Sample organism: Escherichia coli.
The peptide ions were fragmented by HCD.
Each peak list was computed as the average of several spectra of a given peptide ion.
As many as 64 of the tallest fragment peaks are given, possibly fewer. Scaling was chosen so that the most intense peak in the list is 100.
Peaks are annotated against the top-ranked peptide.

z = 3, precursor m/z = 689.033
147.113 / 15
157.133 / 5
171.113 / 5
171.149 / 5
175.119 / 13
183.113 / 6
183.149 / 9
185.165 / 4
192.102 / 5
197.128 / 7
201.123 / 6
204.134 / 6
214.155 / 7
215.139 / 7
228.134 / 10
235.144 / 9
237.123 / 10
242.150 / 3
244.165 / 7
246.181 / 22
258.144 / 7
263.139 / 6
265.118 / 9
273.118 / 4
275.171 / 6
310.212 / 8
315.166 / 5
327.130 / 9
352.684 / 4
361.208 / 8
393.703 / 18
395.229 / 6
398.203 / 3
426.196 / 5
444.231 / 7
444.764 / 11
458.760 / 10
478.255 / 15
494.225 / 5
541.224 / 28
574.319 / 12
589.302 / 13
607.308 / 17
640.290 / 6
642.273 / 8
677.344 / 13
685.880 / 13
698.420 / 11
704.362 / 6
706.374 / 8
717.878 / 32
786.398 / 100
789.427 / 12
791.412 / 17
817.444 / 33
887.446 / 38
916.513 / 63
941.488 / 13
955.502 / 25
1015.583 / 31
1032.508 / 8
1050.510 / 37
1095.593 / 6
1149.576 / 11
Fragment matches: 147.113: y1, 235.144: internal-VY-CO, 237.123: internal-YT-CO, 246.181: y2, 263.139: internal-VY, 265.118: internal-YT, 310.212: internal-PIV, 327.130: internal-PDN, 352.684: b6(2+), 361.208: y3, 393.703: y7(2+), 426.196: internal-PDNV, 444.231: y8(2+), 458.760: b8(2+), 494.225: b4, 541.224: internal-PDNVD, 574.319: y5, 589.302: b5-H2O, 607.308: b5, 640.290: internal-PDNVDV, 704.362: b6, 786.398: y7, 817.444: b7, 887.446: y8, 916.513: b8, 1015.583: b9, 1032.508: y9-H2O, 1050.510: y9, 1149.576: y10
Possible peptides:
1) YN(deam)SKLPIVVYTPDNVDVK (very high, 99%)
Modifications: deamidation on N2
Chemical formula: C95H149N21O30
Monoisotopic mass: 2064.0779 Da
Explained intensity: 63%
Backbone bonds with an ion: 12 of 17
Source protein: Ecotin (eco, P23827)
Position in protein: 129-146